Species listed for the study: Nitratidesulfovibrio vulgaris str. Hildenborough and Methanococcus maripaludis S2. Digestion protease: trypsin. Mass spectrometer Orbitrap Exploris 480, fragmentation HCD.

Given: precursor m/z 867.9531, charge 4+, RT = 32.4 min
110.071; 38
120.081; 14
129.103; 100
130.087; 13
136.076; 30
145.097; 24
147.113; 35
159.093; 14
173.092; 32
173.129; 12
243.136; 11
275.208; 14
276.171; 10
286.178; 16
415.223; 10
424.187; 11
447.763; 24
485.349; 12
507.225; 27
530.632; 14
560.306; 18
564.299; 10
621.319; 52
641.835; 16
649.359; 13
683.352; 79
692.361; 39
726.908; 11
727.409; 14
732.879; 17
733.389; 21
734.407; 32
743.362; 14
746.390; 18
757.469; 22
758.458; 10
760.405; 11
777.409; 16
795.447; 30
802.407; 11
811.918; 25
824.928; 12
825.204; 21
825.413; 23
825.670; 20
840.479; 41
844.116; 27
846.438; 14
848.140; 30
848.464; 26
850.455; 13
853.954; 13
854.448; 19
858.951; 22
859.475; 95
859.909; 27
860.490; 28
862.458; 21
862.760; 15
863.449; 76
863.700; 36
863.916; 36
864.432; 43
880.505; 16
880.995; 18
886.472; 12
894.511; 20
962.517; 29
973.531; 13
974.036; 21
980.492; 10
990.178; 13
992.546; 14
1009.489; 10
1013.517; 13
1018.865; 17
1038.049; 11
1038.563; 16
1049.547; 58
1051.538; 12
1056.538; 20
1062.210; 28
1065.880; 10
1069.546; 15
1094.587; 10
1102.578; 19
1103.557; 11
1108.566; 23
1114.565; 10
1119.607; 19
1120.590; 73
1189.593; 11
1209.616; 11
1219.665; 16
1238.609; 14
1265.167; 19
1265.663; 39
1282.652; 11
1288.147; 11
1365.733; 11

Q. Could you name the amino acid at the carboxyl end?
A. Lysine, symbol K.

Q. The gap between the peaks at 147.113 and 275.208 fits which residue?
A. The step is 128.095; lysine (K) has residue mass 128.095 and matches it.

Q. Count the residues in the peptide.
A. A total of 31 residues.

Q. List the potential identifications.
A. TALESYFKPDEIEWGIHSTTAVVHNGTPIKK [secure, 99%]

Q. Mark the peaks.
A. 110.071 = immonium H | 120.081 = immonium F | 129.103 = y1-H2O | 130.087 = y1-NH3 | 136.076 = immonium Y | 145.097 = a2 | 147.113 = y1 | 159.093 = immonium W | 173.092 = b2 | 275.208 = y2 | 286.178 = b3 | 415.223 = b4 | 447.763 = y8++ | 485.349 = y4 | 530.632 = y15+++ | 649.359 = y18+++ | 692.361 = y19+++ | 726.908 = y14++ | 727.409 = y14++ isotope | 757.469 = y7 | 795.447 = y15++ | 824.928 = y29++++ | 863.449 = p-H2O++++ | 863.700 = p-NH3++++ | 880.505 = y17++ | 886.472 = y24+++ | 894.511 = y8 | 973.531 = y18++ | 974.036 = y18++ isotope | 1018.865 = y27+++ | 1038.049 = y19++ | 1094.587 = y20++ | 1238.609 = b22++ | 1265.167 = y23++ | 1265.663 = y23++ isotope | 1288.147 = b23++
Probably mixed in: VGPNQHILPYYTVASVELGNTTTK/3 at m/z 868.13, with 564.299 = y5 | 621.319 = y6 | 734.407 = y7 | 859.475 = b8 | 962.517 = y9 | 1049.547 = y10 | 1120.590 = y11